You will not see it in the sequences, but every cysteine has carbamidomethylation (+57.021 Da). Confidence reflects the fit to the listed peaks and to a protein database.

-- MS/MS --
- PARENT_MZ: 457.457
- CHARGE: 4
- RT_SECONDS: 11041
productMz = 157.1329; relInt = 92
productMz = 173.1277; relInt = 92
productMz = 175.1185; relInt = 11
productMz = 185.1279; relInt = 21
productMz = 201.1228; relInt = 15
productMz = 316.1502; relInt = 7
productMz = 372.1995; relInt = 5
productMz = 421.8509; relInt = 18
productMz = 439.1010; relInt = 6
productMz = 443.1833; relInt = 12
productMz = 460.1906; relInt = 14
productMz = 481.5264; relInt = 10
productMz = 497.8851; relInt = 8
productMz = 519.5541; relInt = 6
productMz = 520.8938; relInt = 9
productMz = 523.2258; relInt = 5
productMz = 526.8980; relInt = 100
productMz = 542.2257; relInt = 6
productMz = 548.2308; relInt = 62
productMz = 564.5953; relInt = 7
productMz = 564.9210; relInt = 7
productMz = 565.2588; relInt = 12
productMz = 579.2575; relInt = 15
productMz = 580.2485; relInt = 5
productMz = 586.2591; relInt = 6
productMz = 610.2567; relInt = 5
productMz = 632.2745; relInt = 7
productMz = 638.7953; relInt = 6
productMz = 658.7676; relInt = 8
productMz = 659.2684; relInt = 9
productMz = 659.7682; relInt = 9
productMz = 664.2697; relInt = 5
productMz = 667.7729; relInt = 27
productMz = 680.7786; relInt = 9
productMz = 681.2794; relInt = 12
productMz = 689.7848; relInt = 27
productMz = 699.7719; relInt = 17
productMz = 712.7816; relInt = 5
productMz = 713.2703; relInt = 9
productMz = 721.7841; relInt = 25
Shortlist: unknown

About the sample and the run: Sample details: organism: Synechococcus; treatment: cyanophage infection. The protease used was trypsin. Instrument = Q Exactive; fragmentation = HCD.